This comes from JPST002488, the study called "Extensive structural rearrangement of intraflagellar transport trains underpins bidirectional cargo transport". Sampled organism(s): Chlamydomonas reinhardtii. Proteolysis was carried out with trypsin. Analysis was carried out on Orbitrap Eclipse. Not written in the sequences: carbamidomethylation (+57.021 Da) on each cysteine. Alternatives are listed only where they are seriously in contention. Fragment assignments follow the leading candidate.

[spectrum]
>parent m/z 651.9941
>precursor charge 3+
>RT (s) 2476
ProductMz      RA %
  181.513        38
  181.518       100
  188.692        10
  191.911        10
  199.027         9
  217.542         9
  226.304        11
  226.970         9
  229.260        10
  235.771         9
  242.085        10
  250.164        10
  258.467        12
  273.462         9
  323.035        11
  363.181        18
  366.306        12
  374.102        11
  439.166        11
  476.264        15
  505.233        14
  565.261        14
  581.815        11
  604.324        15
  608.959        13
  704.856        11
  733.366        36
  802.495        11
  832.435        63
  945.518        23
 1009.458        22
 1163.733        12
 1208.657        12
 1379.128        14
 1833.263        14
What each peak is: y3 +GMR 363.181, y4 +L 476.264, y5 +Q 604.324, y6 +E 733.366, y7 +V 832.435, y8 +I 945.518, b5 565.261, b9 1009.458, b9 2+ 505.233
Putative peptide: GSKEYTSQQIVEQLGMR
Match confidence: 0.90
Mods: none
Calculated monoisotopic mass: 1952.9626 Da
Precursor mass error: -1.1 ppm
Protein: Protein transport protein SEC23 (CHLRE_03g180850v5, A8JH39)
Location: 185-201
Taxon: Chlamydomonas reinhardtii